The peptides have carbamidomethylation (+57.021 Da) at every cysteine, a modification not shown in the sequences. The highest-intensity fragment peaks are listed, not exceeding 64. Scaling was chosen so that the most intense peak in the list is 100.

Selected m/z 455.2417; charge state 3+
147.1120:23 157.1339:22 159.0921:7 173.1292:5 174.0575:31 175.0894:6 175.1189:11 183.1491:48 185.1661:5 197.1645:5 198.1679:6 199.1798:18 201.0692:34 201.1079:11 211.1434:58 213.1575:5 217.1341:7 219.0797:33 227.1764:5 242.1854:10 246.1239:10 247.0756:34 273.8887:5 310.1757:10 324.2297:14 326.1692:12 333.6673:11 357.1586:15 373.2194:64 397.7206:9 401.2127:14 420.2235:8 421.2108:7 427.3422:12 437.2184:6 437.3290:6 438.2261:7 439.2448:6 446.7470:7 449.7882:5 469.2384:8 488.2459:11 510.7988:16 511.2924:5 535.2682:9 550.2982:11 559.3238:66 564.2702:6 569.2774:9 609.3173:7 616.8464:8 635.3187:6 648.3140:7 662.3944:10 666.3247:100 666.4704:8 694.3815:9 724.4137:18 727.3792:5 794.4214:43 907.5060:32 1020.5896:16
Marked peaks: 147.1120 y1, 310.1757 y2, 438.2261 y3, 569.2774 y4, 666.3247 y5, 333.6673 y5^2, 794.4214 y6, 397.7206 y6^2, 907.5060 y7, 1020.5896 y8, 510.7988 y8^2, 559.3238 y9^2, 373.2194 y9^3, 616.8464 y10^2, 247.0756 b2, 609.3173 b10^2, 420.2235 y3-18, 421.2108 y3-17, 219.0797 a2, 183.1491 int PL-28, 199.1798 int LI-28, 211.1434 int PL, 227.1764 int LI, 242.1854 int IK, 324.2297 int PLI, 326.1692 int DPL, 357.1586 int PMQ
What it could be:
1. MDPLIKPMQYK, probability 99%
Mods: none; Chemical formula: C62H102N14O16S2; Calculated monoisotopic mass: 1362.7040 Da; Precursor mass error: -0.5 ppm; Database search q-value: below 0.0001; Protein: Ubiquitin carboxyl-terminal hydrolase (Usp15, A0A061IRA2); Residues: 483-493; Protein's organism: Cricetulus griseus; Observed mass: 1362.703 Da; Residues whose order the peaks leave open: none

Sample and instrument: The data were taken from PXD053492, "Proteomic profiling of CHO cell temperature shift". Organism of origin: Cricetulus griseus. Sample details: strain: CHO-K1 (monoclonal antibody producing); material: cells; medium: SFM-II; treatment: 37 °C (no shift). The sample was digested using trypsin. Instrument: Orbitrap Eclipse, HCD.